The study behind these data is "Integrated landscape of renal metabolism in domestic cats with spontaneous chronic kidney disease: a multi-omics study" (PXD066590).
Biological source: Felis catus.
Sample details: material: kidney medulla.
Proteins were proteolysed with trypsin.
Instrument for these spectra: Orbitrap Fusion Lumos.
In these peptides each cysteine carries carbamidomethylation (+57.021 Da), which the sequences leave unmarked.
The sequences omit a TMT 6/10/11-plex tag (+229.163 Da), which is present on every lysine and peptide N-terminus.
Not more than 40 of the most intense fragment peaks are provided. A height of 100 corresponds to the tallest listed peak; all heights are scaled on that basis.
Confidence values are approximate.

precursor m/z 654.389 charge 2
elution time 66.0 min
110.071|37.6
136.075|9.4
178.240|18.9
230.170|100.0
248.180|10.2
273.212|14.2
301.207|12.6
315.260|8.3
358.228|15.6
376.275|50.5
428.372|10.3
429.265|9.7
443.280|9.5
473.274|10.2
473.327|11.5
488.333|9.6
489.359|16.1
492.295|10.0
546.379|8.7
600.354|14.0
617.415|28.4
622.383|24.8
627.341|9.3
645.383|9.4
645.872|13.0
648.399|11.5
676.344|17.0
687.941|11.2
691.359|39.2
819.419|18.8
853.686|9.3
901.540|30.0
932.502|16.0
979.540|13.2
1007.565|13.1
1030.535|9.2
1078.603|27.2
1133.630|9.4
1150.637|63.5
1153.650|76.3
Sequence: AGAFDQLK (firm)
Modified residues: only the fixed ones | Calculated mass: 1306.7651 Da | Intensity explained: 43% | Cleavages seen: 6 of 7 | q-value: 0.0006 | Source protein: Signal recognition particle 54 kDa protein (SRP54, A0ABI7X0U8) | Taxon: Felis catus | Precursor neutral mass: 1306.763 Da
Explained peaks:
| m/z | ion |
|---|---|
| 376.275 | y1 |
| 489.359 | y2 |
| 617.415 | y3 |
| 1007.565 | y7 |
| 301.207 | b1 |
| 358.228 | b2 |
| 429.265 | b3 |
| 691.359 | b5 |
| 819.419 | b6 |
| 932.502 | b7 |
| 273.212 | a1 |
| 645.383 | p-H2O²⁺ |
| 645.872 | p-NH3²⁺ |
| 230.170 | intact tag |